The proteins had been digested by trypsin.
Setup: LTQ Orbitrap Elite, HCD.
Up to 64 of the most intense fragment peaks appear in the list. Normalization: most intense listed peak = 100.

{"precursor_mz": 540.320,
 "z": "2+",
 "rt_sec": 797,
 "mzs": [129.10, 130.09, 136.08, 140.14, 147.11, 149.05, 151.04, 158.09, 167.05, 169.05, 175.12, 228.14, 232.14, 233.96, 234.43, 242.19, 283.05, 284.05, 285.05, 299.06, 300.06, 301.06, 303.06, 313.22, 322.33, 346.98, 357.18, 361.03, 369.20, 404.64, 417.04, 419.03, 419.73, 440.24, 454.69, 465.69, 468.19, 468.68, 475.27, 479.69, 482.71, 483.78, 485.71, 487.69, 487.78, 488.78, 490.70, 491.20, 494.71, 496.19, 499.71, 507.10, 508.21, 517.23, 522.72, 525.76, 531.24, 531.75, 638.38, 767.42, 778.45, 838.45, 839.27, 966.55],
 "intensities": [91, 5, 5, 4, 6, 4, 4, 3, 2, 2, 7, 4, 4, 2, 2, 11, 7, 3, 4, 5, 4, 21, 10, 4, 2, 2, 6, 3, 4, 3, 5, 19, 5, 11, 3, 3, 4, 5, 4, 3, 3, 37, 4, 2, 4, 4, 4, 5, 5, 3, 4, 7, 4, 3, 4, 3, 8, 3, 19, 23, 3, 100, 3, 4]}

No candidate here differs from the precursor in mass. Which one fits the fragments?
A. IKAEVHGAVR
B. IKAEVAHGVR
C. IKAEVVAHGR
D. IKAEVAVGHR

Choice C, IKAEVVAHGR.

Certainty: very high, 99%
Assigned peaks: 838.45 y8, 483.78 y9^2, 767.42 y7, 638.38 y6, 440.24 y4, 242.19 b2, 175.12 y1, 419.73 y8^2, 475.27 y9-17^2, 369.20 y3, 313.22 b3, 232.14 y2, 966.55 y9, 158.09 y1-17